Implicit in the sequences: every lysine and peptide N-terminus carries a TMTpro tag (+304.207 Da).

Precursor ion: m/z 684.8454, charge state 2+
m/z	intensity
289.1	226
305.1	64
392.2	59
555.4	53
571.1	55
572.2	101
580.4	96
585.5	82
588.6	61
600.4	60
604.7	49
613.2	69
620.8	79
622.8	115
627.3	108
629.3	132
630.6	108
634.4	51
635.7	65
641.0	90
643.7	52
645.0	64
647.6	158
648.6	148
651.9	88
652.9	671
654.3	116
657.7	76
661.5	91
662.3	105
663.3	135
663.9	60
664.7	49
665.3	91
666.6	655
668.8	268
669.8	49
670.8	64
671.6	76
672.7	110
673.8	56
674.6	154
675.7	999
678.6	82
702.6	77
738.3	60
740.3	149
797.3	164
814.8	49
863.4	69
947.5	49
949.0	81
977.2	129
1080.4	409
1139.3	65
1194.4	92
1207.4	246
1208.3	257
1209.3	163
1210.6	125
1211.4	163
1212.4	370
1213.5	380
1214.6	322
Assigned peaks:
y2: 289.1
y5: 572.2
y6: 629.3
y8: 863.4
y10: 977.2
b1: 392.2
b5: 740.3
b6: 797.3
b9: 1080.4
b10: 1194.4
prec-H2O(2+): 675.7
Likeliest peptide: SGGFSGPGENR
Confidence: very high, 99%
PTMs: only the fixed ones; Chemical formula: C51[13C]7H90N16[15N]2O20; Calculated monoisotopic mass: 1367.6754 Da; Precursor error: +0.6 ppm; Intensity explained: 26%; Bonds covered: 6 of 10; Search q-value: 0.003; From protein: RNA-binding protein EWS (EWSR1, Q01844); Organism: Homo sapiens; Precursor neutral mass: 1367.676 Da

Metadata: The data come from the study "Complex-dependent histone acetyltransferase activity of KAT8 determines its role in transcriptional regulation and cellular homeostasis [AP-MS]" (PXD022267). The sample is from Homo sapiens. Sample conditions: strain: THP-1; material: cells, anti-FLAG immunoprecipitate; treatment: anti-FLAG pull-down; mixed bait: parental, FLAG-KANSL2, FLAG-KANSL3, FLAG-KAT8. Peptides were produced with trypsin as the protease. Mass spectrometer: Orbitrap Fusion Lumos. Fragmentation method: CID. Low-resolution MS/MS; allow 0.5 m/z on fragment masses.